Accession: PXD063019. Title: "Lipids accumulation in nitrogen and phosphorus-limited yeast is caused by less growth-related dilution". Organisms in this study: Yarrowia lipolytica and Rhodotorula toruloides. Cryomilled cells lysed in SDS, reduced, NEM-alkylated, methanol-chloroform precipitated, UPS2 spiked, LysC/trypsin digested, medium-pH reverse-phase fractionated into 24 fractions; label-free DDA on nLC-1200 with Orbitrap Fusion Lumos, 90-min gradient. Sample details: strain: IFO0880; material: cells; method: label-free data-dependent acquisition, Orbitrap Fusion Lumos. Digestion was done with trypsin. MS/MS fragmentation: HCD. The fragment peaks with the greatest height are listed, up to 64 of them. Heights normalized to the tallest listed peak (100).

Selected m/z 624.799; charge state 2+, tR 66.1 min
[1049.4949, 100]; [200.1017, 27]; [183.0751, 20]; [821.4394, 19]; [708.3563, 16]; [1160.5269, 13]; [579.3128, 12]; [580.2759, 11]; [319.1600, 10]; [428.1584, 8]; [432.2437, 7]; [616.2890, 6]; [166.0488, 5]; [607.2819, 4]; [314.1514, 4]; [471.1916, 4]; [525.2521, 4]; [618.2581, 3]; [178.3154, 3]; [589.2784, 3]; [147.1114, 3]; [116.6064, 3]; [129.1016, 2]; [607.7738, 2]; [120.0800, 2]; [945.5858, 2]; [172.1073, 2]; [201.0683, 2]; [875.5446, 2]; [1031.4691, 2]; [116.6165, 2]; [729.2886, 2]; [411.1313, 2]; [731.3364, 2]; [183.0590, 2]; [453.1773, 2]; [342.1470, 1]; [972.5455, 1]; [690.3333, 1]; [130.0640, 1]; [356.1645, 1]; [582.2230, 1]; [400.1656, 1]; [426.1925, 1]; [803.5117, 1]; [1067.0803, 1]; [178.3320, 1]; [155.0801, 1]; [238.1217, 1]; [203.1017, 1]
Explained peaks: 147.1114 y1; 319.1600 y3; 432.2437 y4; 579.3128 y5; 708.3563 y6; 821.4394 y7; 1049.4949 y8; 525.2521 y8²⁺; 589.2784 y9²⁺; 200.1017 b2; 428.1584 b3; 129.1016 y1-H2O; 1160.5269 y9-NH3; 580.2759 y9-H2O²⁺; 183.0751 b2-NH3; 411.1313 b3-NH3; 172.1073 a2; 400.1656 a3; 616.2890 parent-NH3²⁺; 314.1514 C[+125.0477]L-CO internal; 342.1470 C[+125.0477]L internal; 453.1773 C[+125.0477]LE-H2O internal; 471.1916 C[+125.0477]LE internal; 618.2581 C[+125.0477]LEF internal; 120.0800 immonium F
Leading candidate: AQC[+125.0477]LEFLGDK (confident)
Chemical formula: C55H85N13O18S
Share of listed intensity explained: 86%
Backbone bonds with an ion: 8 of 9